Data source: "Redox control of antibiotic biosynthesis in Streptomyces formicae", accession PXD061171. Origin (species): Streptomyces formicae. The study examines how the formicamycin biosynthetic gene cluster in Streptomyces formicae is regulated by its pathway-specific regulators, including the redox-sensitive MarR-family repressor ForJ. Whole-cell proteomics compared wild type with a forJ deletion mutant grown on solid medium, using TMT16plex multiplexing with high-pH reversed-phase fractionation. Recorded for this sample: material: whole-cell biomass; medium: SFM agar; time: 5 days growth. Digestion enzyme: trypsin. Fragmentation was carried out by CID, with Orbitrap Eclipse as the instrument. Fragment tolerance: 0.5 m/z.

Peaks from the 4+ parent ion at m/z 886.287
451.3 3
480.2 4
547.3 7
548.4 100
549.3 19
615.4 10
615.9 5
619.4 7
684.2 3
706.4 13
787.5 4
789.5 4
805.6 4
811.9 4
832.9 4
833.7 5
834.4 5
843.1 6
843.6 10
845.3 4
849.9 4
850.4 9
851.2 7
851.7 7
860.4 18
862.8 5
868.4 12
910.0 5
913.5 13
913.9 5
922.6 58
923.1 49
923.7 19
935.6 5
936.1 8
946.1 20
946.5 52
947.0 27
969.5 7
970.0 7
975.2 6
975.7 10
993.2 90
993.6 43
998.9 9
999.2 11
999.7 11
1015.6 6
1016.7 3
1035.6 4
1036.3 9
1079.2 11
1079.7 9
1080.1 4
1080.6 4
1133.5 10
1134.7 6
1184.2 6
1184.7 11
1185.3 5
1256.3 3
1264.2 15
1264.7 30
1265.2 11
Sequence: (+304.21)-VGAILLIEALNK(+304.21)PESPLC(+57.02)PIVSAPK(+304.21) [0.90]
Mods: a TMTpro tag on the N-terminus, a TMTpro tag on K12, carbamidomethylation on C18 and a TMTpro tag on K25
Formula: C144[13C]21H280N32[15N]6O43S
Calculated monoisotopic mass: 3541.1139 Da
Intensity explained: 34%
Bond coverage: 11 of 24
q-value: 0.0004
From protein: Hydroxypyruvate isomerase (KY5_6539c, A0A291QJ56)
Location: 148-172
Observed mass: 3541.119 Da
Residues the ladder does not order: V1-A9, L10-K12, P13-E14, P16-L17, P19-I20
Annotation:
mz,ion
451.3,y_1 +K(+304.21)
548.4,y_2 +P
619.4,y_3 +A
706.4,y_4 +S
805.6,y_5 +V
1015.6,y_7 +PI
850.4,y_13++
1184.7,b_9
922.6,b_12++ +LNK(+304.21)
1035.6,b_14++ +PE
1079.2,b_15++ +S
1184.2,b_17++ +PL
1264.7,b_18++ +C(+57.02)
787.5,y_5-H2O
843.6,a_6
549.3,y_2 13C
1016.7,y_7 13C